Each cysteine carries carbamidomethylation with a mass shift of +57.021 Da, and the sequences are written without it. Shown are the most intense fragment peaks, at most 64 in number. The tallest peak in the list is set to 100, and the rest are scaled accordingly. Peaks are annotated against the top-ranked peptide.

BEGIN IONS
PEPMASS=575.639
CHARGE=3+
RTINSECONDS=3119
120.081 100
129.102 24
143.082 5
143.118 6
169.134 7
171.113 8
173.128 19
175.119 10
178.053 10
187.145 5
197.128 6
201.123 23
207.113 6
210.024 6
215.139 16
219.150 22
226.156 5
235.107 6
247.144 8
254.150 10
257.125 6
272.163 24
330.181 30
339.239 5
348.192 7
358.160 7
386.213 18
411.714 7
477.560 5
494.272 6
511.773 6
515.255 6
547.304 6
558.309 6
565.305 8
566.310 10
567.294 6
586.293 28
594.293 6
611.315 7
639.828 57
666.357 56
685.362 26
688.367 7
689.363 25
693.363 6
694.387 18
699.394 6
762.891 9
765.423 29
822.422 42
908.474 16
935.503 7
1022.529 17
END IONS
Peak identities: 120.08: Imm-F | 143.08: int AA | 173.13: a2 | 175.12: y1 | 201.12: b2 | 207.11: int SF-CO | 219.15: int FV-CO | 235.11: int SF | 247.14: int FV | 257.13: int GGAA | 330.18: b3-H2O | 348.19: b3 | 386.21: y4 | 411.71: y8++ | 511.77: y10++ | 515.26: y5 | 586.29: y6 | 611.32: y13++ | 639.83: y14++ | 685.36: y7 | 689.36: y15++ | 762.89: y16++ | 822.42: y8 | 935.50: y9 | 1022.53: y10
What it could be:
* LSFVGGAASLHVAEGGPR, probability 99%
Mods: none
Molecular formula: C76H121N23O23
Matched intensity: 60%
Cleavages seen: 12 of 17
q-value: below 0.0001
Protein: NAD-dependent epimerase/dehydratase (RAM_42305, A0A9R0P5X8)
Neutral mass: 1723.895 Da
Residues the ladder does not order: L1-S2, G6-A8, G15-P17
Probable co-eluting peptide: LGTLVTAATFR, charge 2, m/z 575.34; its peaks: 171.11: b2 | 494.27: y4 | 565.31: y5 | 666.36: y6 | 765.42: y7

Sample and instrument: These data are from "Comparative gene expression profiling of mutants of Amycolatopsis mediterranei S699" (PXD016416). Sample species: Amycolatopsis mediterranei S699. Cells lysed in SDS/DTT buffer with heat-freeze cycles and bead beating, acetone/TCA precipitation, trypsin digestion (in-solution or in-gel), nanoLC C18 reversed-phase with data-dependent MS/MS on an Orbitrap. Experimental condition: material: cells. The peptides come from proteins digested with trypsin. What were the spectra measured on? Q Exactive.